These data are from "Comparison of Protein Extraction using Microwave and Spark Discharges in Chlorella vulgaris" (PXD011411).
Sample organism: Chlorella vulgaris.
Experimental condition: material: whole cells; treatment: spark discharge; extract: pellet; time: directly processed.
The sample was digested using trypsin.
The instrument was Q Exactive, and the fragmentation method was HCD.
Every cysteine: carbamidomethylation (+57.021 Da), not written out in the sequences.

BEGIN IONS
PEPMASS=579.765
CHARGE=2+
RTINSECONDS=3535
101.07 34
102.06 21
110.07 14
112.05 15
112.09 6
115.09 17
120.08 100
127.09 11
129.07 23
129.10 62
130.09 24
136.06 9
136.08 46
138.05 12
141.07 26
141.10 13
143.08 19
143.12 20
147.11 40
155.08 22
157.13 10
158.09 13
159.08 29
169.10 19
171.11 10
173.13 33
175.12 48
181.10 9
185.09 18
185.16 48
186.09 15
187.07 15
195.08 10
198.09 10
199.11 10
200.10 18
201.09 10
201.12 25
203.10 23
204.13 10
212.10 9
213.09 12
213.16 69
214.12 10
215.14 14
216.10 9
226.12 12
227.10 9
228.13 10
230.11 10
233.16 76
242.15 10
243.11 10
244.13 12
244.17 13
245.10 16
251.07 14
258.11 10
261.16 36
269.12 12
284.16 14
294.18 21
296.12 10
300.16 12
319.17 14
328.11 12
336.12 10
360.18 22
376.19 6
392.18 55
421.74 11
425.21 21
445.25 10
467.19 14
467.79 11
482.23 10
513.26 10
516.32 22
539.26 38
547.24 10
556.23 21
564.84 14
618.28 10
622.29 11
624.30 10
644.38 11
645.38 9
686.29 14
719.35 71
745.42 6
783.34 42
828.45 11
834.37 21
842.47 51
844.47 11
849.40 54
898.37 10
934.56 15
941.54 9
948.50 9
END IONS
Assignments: y1 at 175.12, y3 at 319.17, y4 at 482.23, y5 at 539.26, y6 at 686.29, y7 at 783.34, y7++ at 392.18, y8 at 898.37, b2 at 261.16, b3 at 376.19, y1-NH3 at 158.09, y6-CH4SO at 622.29, y7-CH4SO at 719.35, y7-CH4SO++ at 360.18, y8-CH4SO at 834.37, a2 at 233.16, R-NH3 immonium at 112.09, F immonium at 120.08, Y immonium at 136.08
Interpretation: LFDPM(+15.99)GYSGR
Estimated confidence: 0.99
Modified residues: oxidation on M5; Molecular formula: C51H75N13O16S; Theoretical neutral mass: 1157.5175 Da; Bond coverage: 7 of 9; From protein: Uncharacterized protein (D9Q98_008815, A0A9D4YU37); Neutral mass: 1157.515 Da